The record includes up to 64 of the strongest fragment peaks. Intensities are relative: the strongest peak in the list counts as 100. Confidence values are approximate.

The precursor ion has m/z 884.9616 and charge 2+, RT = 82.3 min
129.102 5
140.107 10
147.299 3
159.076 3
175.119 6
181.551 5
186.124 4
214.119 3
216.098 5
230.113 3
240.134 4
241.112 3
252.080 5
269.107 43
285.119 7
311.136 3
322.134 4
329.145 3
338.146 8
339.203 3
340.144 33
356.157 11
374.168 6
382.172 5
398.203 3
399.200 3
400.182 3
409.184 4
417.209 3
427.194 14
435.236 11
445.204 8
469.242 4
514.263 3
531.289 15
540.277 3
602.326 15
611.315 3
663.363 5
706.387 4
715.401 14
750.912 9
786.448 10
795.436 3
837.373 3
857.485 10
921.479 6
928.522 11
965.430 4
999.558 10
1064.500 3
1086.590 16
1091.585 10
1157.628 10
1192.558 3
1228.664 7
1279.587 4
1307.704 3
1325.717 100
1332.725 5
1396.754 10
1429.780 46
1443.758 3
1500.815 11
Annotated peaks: 175.119: y1 +R; 435.236: y3 +PY; 706.387: y6 +SAL; 921.479: y8 +SQ; 1091.585: y10 +GL; 1332.725: y12 +GK[+56.0262]; 1429.780: y13 +P; 715.401: y13^2; 1500.815: y14 +A; 750.912: y14^2; 269.107: b2 +MH; 340.144: b3 +A; 531.289: y4-NH3; 602.326: y5-NH3; 322.134: b3-H2O; 241.112: a2; 159.076: int. SA; 216.098: int. SQ; 339.203: int. PGK[+56.0262]; 374.168: int. SQSA
Ranked matches:
1. MHAPGK[+56.0262]GLSQSALPYR	fair, 75%

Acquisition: Organisms in this study: Escherichia coli and Homo sapiens. Experimental condition: strain: A549; material: cells; treatment: 4% formaldehyde fixation; dose: 1 mM labeling reagent; time: 30 min labeling; medium: Ham's F-12K with 10% FBS. The peptides result from digestion with trypsin. The fragmentation method was HCD, and the measurements were made on Orbitrap Eclipse.